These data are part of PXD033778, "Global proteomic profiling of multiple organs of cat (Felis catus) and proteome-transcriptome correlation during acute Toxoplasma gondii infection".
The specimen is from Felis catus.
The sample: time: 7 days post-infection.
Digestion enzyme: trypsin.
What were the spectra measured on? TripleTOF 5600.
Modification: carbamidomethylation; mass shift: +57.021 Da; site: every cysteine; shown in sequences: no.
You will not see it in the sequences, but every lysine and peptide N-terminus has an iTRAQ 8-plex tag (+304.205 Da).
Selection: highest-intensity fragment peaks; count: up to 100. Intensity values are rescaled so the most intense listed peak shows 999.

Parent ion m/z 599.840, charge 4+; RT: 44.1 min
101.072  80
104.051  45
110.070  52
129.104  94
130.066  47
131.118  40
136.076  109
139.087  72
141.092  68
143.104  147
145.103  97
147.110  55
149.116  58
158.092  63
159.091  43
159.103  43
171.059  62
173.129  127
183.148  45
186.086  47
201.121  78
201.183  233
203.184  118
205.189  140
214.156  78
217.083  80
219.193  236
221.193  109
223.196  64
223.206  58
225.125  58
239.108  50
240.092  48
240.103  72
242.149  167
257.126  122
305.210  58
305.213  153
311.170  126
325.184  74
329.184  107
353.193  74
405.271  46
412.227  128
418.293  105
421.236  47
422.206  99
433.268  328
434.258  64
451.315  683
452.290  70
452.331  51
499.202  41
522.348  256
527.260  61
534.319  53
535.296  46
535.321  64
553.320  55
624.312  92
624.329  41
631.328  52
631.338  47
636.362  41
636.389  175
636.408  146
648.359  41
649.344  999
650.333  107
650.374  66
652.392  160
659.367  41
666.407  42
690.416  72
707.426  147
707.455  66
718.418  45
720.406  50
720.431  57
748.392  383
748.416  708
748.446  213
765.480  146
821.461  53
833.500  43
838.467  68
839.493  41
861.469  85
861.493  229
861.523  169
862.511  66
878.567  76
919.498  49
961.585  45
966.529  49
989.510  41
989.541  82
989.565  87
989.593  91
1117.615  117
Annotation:
ion	m/z
y1 +K	451.315
y2 +A	522.348
y3 +N	636.408
y4 +A	707.426
y5 +M	838.467
y6 +Q	966.529
b1 +Q	433.268
b2 +T	534.319
b3 +D	649.344
b4 +V	748.416
b5 +L	861.493
b6 +Q	989.565
b7 +Q	1117.615
y4-NH3	690.416
y5-NH3	821.461
b3-H2O	631.338
a1	405.271
a5	833.500
imm Q	101.072
imm M	104.051
whole tag	305.210
Ranking:
* QTDVLQQLSIQMANAK 99%
Elemental formula: C89[13C]14H178N28[15N]2O32S
Matched intensity: 38%
Cleavages seen: 13 of 15
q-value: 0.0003
Protein match: AAA+ ATPase domain-containing protein (DYNC1H1, A0ABI7XU61)
Location: 1850-1865
Observed mass: 2395.331 Da
Order taken from the database: L8-I10